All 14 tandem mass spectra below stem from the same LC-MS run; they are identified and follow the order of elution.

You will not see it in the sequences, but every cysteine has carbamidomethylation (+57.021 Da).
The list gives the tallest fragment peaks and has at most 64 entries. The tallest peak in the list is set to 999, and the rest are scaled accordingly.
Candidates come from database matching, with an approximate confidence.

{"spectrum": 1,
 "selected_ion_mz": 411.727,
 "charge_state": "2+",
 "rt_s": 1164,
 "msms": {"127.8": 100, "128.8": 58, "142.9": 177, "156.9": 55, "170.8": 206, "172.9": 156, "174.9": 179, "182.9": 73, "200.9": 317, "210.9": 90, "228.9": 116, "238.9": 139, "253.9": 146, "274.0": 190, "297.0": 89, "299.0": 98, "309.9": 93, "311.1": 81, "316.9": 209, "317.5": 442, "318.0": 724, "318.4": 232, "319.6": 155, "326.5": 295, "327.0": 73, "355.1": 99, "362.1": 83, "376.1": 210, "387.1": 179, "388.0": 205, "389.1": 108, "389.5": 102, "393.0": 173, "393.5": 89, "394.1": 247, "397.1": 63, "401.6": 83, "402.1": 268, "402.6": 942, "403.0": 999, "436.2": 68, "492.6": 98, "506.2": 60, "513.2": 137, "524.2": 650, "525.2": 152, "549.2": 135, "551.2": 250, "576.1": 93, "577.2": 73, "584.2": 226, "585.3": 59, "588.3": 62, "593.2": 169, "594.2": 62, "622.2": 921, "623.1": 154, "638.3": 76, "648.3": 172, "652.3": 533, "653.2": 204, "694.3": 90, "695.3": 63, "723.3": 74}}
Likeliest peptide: VTAYAAAR [0.99]
Bonds covered: 6 of 7; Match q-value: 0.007
Marked peaks:
y1-H2O+: 156.9
a2+: 172.9
y1+: 174.9
b2-H2O+: 182.9
b2+: 200.9
b3-H2O+: 253.9
y3-H2O+: 299.0
y3+: 316.9
y7++: 362.1
y4+: 388.0
parent-H2O++: 402.6
b5+: 506.2
y5+: 551.2
y6+: 622.2
y6+ iso1: 623.1
b7+: 648.3
y7+: 723.3

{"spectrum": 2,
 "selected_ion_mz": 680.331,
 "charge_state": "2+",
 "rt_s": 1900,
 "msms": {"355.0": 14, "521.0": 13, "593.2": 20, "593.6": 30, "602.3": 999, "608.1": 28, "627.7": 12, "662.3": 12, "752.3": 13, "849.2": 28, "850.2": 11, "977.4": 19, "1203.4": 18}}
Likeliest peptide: GVPEQGLASDQMK [0.90]
Bonds covered: 4 of 12; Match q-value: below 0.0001
Marked peaks:
y4+: 521.0
y11-H2O++: 593.2
y11++: 602.3
y5+: 608.1
b8+: 752.3
y8+: 849.2
y8+ iso1: 850.2
y11+: 1203.4

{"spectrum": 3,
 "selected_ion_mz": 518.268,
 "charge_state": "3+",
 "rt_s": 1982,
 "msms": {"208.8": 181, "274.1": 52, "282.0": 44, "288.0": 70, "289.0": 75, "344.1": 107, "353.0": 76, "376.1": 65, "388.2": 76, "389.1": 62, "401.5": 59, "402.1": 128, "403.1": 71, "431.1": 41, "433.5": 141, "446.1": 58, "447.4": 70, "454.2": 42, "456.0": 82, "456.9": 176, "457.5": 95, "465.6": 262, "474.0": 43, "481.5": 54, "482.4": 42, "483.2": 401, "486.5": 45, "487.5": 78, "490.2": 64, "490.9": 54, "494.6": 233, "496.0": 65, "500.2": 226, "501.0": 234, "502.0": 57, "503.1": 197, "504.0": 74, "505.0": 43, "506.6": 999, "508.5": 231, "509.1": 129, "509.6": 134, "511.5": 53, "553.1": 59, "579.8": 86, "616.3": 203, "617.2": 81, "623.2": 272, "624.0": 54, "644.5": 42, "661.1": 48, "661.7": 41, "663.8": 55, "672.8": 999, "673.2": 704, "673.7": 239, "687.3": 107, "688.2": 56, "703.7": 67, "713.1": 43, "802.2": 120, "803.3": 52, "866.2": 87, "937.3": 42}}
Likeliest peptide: AHGEIDQDALDKLK [0.99]
Bonds covered: 10 of 13; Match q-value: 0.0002
Marked peaks:
b2+: 208.8
y6++: 344.1
b7++: 376.1
y3+: 388.2
y7++: 402.1
b8++: 433.5
y8++: 465.6
b5-H2O+: 490.2
y13+++: 494.6
y4+: 503.1
y4+ iso1: 504.0
y10++: 579.8
y5+: 616.3
y5+ iso1: 617.2
b6+: 623.2
b6+ iso1: 624.0
y12++: 672.8
y6+: 687.3
y6+ iso1: 688.2
b13++: 703.7
y7+: 802.2
y7+ iso1: 803.3
b8+: 866.2
b9+: 937.3

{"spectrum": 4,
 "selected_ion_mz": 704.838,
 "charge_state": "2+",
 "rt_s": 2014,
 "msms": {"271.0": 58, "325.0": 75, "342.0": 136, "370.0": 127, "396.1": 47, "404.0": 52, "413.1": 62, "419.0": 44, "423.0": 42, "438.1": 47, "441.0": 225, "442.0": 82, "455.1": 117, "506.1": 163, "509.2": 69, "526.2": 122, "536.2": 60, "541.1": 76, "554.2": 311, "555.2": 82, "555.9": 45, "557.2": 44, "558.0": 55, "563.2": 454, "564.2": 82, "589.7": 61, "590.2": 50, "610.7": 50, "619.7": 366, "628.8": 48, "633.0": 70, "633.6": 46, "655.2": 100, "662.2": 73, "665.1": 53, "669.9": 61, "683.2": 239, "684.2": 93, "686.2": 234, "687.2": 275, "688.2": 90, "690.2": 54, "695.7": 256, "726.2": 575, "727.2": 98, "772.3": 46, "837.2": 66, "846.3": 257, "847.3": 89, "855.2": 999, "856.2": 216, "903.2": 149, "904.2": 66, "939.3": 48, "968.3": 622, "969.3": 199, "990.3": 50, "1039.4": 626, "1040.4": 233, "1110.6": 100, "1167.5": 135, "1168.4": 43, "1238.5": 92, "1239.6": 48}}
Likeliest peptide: VAAGAAIEYGSEDR [0.99]
Bonds covered: 10 of 13; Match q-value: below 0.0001
Marked peaks:
a4+: 271.0
a5+: 342.0
b5+: 370.0
a6+: 413.1
y3+: 419.0
b6-H2O+: 423.0
b6+: 441.0
b6+ iso1: 442.0
y4+: 506.1
a7+: 526.2
b7-H2O+: 536.2
b7+: 554.2
b7+ iso1: 555.2
y5+: 563.2
y5+ iso1: 564.2
y12++: 619.7
y13++ or a8+: 655.2
b8+: 683.2
b8+ iso1: 684.2
parent-H2O++: 695.7
y6+: 726.2
y6+ iso1: 727.2
y7-H2O+: 837.2
b9+: 846.3
b9+ iso1: 847.3
y7+: 855.2
y7+ iso1: 856.2
b10+: 903.2
b10+ iso1: 904.2
y8+: 968.3
y8+ iso1: 969.3
b11+: 990.3
y9+: 1039.4
y9+ iso1: 1040.4
y10+: 1110.6
y11+: 1167.5
y11+ iso1: 1168.4
y12+: 1238.5
y12+ iso1: 1239.6

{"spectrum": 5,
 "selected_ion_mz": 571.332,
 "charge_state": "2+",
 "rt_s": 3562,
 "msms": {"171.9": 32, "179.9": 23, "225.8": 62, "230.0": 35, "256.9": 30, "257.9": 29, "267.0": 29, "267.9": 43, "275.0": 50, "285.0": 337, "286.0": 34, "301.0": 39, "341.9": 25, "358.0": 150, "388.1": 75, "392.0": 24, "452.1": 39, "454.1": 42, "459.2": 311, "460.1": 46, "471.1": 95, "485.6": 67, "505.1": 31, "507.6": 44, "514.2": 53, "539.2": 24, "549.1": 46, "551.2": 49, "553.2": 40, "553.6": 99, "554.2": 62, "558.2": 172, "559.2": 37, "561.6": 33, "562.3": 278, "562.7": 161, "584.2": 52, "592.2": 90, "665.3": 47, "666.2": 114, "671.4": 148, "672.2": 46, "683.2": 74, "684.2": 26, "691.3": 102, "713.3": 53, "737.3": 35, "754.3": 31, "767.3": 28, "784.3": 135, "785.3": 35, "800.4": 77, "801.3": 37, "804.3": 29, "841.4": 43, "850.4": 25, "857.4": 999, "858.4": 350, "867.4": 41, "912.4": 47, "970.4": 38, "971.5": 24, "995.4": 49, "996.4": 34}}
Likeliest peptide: NGIGELVALQK [0.99]
Bonds covered: 10 of 10; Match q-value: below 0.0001
Marked peaks:
b2+: 171.9
b3-H2O+: 267.0
b3-NH3+: 267.9
y2+: 275.0
b3+: 285.0
y3+: 388.1
b5-NH3+: 454.1
y4+: 459.2
y4+ iso1: 460.1
b5+: 471.1
y10++: 514.2
y5+: 558.2
y5+ iso1: 559.2
parent-H2O++: 562.3
b6+: 584.2
b7-H2O+: 665.3
b7-NH3+: 666.2
y6+: 671.4
y6+ iso1: 672.2
b7+: 683.2
b7+ iso1: 684.2
b8-NH3+: 737.3
b8+: 754.3
y7+: 800.4
y7+ iso1: 801.3
b9-NH3+: 850.4
y8+: 857.4
y8+ iso1: 858.4
b9+: 867.4
y9+: 970.4
y9+ iso1: 971.5
b10+: 995.4
b10+ iso1: 996.4

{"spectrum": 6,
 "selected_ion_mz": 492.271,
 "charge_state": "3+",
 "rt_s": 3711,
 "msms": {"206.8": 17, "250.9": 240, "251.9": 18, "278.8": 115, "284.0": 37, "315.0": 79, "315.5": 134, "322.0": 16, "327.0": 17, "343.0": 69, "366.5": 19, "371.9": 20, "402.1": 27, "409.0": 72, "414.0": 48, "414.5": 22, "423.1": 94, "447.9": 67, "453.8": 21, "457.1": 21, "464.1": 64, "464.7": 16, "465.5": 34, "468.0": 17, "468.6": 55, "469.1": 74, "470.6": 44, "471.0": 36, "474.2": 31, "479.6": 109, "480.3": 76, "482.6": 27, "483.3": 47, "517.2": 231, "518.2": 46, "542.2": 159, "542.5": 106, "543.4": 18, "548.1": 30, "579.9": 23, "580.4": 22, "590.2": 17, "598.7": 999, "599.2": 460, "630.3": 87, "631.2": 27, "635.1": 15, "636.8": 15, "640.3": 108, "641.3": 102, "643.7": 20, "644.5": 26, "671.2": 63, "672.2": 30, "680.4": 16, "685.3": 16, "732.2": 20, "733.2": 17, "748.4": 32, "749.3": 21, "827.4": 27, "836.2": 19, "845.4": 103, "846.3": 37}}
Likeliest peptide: DYIRPSIIDNIR [0.99]
Bonds covered: 7 of 11; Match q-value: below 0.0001
Marked peaks:
b2+: 278.8
y5++: 315.5
y3+: 402.1
b7++: 423.1
b8++: 479.6
y4+: 517.2
y4+ iso1: 518.2
y9++: 542.2
b4+: 548.1
y10++: 598.7
y5+: 630.3
y5+ iso1: 631.2
b6+: 732.2
b7-H2O+: 827.4
b7+: 845.4
b7+ iso1: 846.3

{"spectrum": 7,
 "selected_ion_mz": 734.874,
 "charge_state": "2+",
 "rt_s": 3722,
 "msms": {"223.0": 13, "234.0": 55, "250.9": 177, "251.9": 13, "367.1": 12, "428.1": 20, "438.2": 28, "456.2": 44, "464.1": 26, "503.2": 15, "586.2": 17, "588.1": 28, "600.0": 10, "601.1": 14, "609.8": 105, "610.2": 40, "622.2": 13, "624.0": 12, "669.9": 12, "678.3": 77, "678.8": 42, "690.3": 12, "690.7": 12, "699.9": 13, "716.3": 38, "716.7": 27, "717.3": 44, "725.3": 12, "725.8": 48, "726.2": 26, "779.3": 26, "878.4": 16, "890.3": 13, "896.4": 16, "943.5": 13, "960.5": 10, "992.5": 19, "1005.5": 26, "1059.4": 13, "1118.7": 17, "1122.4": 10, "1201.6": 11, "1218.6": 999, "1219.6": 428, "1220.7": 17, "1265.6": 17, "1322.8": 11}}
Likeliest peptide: LHPENVAEDLFGK [0.99]
Bonds covered: 5 of 12; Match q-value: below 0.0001
Marked peaks:
b2+: 250.9
y4+: 464.1
y11++: 609.8
y12++: 678.3
parent-H2O++: 725.8
y7+: 779.3
b9+: 1005.5
y11+: 1218.6
y11+ iso1: 1219.6
b11+: 1265.6

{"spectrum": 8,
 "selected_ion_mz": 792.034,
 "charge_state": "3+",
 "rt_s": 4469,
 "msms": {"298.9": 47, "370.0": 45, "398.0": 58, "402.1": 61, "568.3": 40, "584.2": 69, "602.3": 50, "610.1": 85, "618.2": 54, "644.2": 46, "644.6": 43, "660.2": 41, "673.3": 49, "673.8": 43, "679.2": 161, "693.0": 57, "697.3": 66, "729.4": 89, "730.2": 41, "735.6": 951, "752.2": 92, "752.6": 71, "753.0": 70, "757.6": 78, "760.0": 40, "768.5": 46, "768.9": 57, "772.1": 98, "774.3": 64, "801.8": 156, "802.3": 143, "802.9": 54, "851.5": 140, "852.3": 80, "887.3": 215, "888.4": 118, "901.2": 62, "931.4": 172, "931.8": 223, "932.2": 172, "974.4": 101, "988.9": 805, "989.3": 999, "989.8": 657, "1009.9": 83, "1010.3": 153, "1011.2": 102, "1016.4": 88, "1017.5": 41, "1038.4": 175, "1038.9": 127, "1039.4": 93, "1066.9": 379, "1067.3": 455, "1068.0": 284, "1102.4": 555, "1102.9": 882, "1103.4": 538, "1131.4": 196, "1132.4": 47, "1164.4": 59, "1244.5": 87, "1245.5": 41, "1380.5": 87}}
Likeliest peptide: AVAGVDCVVTDTWVSMNQEHR [0.99]
Bonds covered: 11 of 20; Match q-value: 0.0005
Marked peaks:
y10++: 644.2
b7+: 673.3
y19+++: 735.6
y12++: 752.2
y20+++: 768.5
b15-H2O++ or b8+: 772.1
y13++: 801.8
y14++: 851.5
y7+: 901.2
y15++: 931.8
y16++: 989.3
y17++: 1038.4
y18++: 1067.3
y19++: 1102.9

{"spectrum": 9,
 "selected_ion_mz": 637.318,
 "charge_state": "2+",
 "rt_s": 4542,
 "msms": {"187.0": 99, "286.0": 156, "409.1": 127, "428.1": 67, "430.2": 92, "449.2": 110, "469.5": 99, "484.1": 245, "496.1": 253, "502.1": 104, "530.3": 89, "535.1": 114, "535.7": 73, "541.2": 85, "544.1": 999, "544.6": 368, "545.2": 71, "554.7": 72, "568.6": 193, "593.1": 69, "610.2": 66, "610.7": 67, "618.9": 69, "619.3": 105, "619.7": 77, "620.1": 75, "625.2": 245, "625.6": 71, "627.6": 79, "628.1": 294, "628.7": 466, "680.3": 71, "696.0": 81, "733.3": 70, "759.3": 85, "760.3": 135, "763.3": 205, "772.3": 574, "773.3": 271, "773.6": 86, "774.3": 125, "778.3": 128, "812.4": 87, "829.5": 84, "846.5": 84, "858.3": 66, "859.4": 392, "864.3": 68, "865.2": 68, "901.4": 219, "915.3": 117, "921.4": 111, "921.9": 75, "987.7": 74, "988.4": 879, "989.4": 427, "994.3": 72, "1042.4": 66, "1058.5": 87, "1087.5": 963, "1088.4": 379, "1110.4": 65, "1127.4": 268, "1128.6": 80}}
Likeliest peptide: SVVSEFESYVK [0.99]
Bonds covered: 8 of 10; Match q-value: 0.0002
Marked peaks:
b2+: 187.0
b3+: 286.0
y3+: 409.1
b5-H2O+: 484.1
y4+: 496.1
b5+: 502.1
y9++: 544.1
y5+: 625.2
parent-H2O++: 628.7
b7-H2O+: 760.3
y6+: 772.3
y6+ iso1: 773.3
b7+: 778.3
y7+: 901.4
y8+: 988.4
y8+ iso1: 989.4
y9+: 1087.5
y9+ iso1: 1088.4
b10-NH3+: 1110.4
b10+: 1127.4
b10+ iso1: 1128.6

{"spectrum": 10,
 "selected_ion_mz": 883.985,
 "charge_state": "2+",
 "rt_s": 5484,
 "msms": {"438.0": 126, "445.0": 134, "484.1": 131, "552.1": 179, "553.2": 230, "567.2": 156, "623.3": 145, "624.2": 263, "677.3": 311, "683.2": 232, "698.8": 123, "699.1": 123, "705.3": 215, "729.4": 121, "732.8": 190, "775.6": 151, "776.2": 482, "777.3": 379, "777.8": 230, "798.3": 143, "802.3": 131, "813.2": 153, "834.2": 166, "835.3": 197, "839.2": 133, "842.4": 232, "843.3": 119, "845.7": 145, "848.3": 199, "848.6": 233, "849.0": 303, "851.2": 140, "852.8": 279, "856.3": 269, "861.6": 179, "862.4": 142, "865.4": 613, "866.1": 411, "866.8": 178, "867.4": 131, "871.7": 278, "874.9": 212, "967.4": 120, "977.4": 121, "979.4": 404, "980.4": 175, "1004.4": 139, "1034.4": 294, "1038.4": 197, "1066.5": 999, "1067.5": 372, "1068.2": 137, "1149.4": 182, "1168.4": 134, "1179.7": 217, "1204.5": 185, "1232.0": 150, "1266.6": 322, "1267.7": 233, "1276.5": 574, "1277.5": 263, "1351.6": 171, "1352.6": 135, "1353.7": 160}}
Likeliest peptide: VNAESSISHLEALLGVK [0.99]
Bonds covered: 8 of 16; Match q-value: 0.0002
Marked peaks:
b5-NH3+: 484.1
y13++: 677.3
b7-H2O+: 683.2
y7+: 729.4
y8+: 842.4
y8+ iso1: 843.3
parent-H2O++: 874.9
y9+: 979.4
y9+ iso1: 980.4
b10+: 1038.4
y10+: 1066.5
y10+ iso1: 1067.5
b11-H2O+: 1149.4
y11+: 1179.7
y12+: 1266.6
y12+ iso1: 1267.7
b13+: 1351.6
b13+ iso1: 1352.6
y13+: 1353.7

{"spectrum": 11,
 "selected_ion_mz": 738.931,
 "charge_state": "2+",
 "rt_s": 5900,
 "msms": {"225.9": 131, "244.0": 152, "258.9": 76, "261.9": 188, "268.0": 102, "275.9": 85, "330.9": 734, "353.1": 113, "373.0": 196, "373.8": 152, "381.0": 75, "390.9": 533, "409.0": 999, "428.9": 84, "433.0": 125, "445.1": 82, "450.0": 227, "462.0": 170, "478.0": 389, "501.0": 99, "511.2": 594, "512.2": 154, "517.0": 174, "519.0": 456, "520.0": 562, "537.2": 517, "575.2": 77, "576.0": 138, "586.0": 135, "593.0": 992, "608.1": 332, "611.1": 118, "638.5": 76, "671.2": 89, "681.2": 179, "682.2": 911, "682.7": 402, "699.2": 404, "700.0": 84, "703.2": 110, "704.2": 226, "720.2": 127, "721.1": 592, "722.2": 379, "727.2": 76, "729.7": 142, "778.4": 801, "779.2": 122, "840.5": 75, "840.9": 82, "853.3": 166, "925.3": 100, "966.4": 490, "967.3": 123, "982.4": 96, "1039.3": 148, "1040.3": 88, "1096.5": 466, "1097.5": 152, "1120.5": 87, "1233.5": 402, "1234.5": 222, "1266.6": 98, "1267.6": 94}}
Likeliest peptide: LPGLGGGFPGLPGLPK [0.99]
Bonds covered: 12 of 15; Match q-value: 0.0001
Marked peaks:
y2+: 244.0
b3+: 268.0
a4+: 353.1
y5+: 511.2
y5+ iso1: 512.2
y11++: 520.0
a8+: 671.2
y7+ or b8-H2O+: 681.2
y15++: 682.2
b8+: 699.2
b8+ iso1: 700.0
parent-H2O++: 729.7
y8+: 778.4
y8+ iso1: 779.2
b10+: 853.3
y9+: 925.3
b11+: 966.4
b11+ iso1: 967.3
y10+: 982.4
y11+: 1039.3
y11+ iso1: 1040.3
y12+: 1096.5
y12+ iso1: 1097.5
b13+: 1120.5
b14+: 1233.5
b14+ iso1: 1234.5
y14+: 1266.6
y14+ iso1: 1267.6

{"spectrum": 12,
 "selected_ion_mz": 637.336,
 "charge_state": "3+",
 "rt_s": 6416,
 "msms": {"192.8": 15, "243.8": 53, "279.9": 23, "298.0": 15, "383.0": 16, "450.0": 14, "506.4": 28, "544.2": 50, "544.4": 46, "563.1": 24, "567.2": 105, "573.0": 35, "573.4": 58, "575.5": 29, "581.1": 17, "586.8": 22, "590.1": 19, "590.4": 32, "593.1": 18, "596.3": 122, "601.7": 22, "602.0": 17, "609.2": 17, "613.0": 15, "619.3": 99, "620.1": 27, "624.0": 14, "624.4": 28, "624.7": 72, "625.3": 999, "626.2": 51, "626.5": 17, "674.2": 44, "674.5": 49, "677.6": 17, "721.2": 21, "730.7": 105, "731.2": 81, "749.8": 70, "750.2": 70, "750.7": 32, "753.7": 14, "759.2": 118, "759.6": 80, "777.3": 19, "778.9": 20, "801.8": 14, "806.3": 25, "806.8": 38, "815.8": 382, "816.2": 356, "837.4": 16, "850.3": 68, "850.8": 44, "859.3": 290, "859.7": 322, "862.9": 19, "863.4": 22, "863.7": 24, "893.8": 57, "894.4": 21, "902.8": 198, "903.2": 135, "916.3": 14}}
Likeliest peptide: DKKPGLYSMLDVLGLSSS [0.99]
Bonds covered: 7 of 17; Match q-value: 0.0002
Marked peaks:
b10++: 567.2
b11++: 625.3
b12++: 674.5
b13++: 730.7
b14++ or y8-H2O+: 759.2
b15++: 815.8
b16++: 859.7
b17++: 902.8

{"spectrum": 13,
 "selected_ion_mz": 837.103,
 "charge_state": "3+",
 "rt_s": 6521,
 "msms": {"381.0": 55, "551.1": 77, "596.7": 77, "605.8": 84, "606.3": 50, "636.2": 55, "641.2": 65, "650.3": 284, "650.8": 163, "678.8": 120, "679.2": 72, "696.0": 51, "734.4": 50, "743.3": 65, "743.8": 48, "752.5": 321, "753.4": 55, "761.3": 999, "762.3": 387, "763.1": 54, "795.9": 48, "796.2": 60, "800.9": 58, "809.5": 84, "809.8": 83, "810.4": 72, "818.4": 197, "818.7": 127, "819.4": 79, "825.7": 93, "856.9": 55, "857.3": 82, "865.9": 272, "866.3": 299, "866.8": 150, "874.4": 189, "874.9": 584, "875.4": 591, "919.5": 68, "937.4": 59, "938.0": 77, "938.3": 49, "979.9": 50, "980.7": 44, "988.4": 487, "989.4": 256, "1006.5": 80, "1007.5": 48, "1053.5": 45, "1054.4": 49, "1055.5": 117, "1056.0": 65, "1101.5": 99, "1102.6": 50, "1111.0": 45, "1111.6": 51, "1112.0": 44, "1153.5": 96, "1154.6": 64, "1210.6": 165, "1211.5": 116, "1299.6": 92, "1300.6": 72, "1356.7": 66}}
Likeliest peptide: GIHGGLTPWSFGPTLNLPIFDGGR [0.99]
Bonds covered: 12 of 23; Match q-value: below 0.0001
Marked peaks:
y5+: 551.1
b12++: 605.8
b7+: 636.2
y12++: 650.3
y13++: 678.8
y14++: 752.5
y7+: 761.3
y7+ iso1: 762.3
y15++: 795.9
b16-H2O++: 809.5
b16++ or y23+++: 818.4
b17-H2O++: 865.9
y8+: 874.4
b17++: 875.4
b9+: 919.5
y17++: 937.4
y9+: 988.4
y9+ iso1: 989.4
b10+: 1006.5
b10+ iso1: 1007.5
b20++: 1053.5
y10+: 1101.5
y10+ iso1: 1102.6
b21++: 1111.0
b11+: 1153.5
b11+ iso1: 1154.6
b12+: 1210.6
b12+ iso1: 1211.5
y12+: 1299.6
y12+ iso1: 1300.6
y13+: 1356.7

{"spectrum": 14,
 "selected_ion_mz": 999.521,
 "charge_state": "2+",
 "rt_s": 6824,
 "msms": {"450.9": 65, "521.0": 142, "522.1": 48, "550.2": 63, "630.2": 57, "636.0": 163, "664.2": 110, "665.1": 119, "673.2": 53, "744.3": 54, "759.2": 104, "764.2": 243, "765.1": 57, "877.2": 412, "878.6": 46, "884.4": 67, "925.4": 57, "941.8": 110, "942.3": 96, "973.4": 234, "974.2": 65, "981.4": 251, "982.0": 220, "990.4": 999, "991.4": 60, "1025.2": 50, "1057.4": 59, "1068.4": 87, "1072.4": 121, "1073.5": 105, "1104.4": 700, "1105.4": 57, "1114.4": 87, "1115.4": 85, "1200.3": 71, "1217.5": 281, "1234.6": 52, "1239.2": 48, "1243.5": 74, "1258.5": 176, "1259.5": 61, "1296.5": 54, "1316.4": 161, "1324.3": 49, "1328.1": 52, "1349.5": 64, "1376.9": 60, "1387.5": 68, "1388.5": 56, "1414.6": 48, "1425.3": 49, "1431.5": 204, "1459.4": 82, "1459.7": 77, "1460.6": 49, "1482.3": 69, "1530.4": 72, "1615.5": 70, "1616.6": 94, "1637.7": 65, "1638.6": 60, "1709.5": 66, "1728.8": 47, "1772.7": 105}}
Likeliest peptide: QPIEVDVLNILQDTMNR [0.99]
Bonds covered: 9 of 16; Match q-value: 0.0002
Marked peaks:
y4+: 521.0
y4+ iso1: 522.1
b5-NH3+: 550.2
y5+: 636.0
b6-H2O+: 664.2
b6-NH3+: 665.1
y6+ or b7-NH3+: 764.2
y7+: 877.2
y9+: 1104.4
y9+ iso1: 1105.4
y10+: 1217.5
b11+: 1234.6
y11+: 1316.4
y12+: 1431.5
y15+: 1772.7

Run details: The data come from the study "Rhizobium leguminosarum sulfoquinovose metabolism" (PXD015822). The sample was taken from Rhizobium cf. leguminosarum. The proteins were cleaved with trypsin. MS/MS on LTQ Orbitrap Elite, fragmentation by CID. Fragment m/z values are accurate only to about 0.5.